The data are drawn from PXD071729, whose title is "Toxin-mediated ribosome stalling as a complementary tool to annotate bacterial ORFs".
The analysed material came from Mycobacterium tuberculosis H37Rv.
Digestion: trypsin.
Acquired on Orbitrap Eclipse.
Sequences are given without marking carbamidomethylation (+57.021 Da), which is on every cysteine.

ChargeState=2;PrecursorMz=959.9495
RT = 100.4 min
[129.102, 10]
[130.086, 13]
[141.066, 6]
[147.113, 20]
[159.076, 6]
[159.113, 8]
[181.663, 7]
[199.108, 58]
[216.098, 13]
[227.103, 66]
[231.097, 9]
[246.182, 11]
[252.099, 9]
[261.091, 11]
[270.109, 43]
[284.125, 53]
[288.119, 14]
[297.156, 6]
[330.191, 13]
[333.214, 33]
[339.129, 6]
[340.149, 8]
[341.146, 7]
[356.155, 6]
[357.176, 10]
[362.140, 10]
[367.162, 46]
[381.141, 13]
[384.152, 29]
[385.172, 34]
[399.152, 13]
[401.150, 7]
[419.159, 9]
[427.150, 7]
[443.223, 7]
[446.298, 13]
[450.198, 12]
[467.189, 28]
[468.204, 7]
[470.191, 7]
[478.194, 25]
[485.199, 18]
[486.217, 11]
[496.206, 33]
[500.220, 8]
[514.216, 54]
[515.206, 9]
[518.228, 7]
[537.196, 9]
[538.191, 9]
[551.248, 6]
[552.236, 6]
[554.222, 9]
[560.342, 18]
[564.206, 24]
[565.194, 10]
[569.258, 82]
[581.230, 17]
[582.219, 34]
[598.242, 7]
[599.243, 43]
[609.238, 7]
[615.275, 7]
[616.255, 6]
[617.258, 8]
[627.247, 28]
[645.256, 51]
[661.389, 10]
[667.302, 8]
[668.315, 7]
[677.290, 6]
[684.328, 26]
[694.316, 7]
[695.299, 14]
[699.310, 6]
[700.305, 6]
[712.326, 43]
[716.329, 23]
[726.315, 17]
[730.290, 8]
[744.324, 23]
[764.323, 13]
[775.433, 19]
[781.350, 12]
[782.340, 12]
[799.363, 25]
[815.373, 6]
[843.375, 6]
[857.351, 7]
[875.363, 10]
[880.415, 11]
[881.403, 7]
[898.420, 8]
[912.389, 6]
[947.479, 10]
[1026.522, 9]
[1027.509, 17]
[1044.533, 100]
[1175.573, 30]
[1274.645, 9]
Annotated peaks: 147.11 -> y1, 246.18 -> y2, 333.21 -> y3, 446.30 -> y4, 560.34 -> y5, 661.39 -> y6, 775.43 -> y7, 947.48 -> y9, 1044.53 -> y10, 1175.57 -> y11, 1274.65 -> y12, 227.10 -> b2, 284.13 -> b3, 385.17 -> b4, 514.22 -> b5, 645.26 -> b6, 744.32 -> b7, 875.36 -> b8, 129.10 -> y1-H2O, 130.09 -> y1-NH3, 1026.52 -> y10-H2O, 1027.51 -> y10-NH3, 367.16 -> b4-H2O, 496.21 -> b5-H2O, 627.25 -> b6-H2O, 726.32 -> b7-H2O, 857.35 -> b8-H2O, 199.11 -> a2, 357.18 -> a4, 486.22 -> a5, 617.26 -> a6, 716.33 -> a7, 141.07 -> GT-H2O internal, 159.08 -> GT internal, 216.10 -> NT internal, 231.10 -> TE internal, 261.09 -> EM internal, 270.11 -> PGD internal, 288.12 -> EGT internal, 362.14 -> TEM internal, 384.15 -> PGDN internal, 401.15 -> MPGD internal, 419.16 -> GTEM internal, 443.22 -> NTNI internal, 485.20 -> PGDNT internal, 599.24 -> PGDNTN internal
Plausible peptides:
- PEGTEMVMPGDNTNISVK (0.99)
Modifications: none
Formula: C79H131N21O30S2
Monoisotopic mass: 1917.8812 Da
Explained intensity: 61%
Bonds covered: 15 of 17
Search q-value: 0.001
Protein match: Elongation factor Tu (tuf, P9WNN1)
Location: 347-364
Precursor neutral mass: 1917.884 Da
Peptide ends: one end was not made by the enzyme
Stretches of unproven order: P1-E2, G10-D11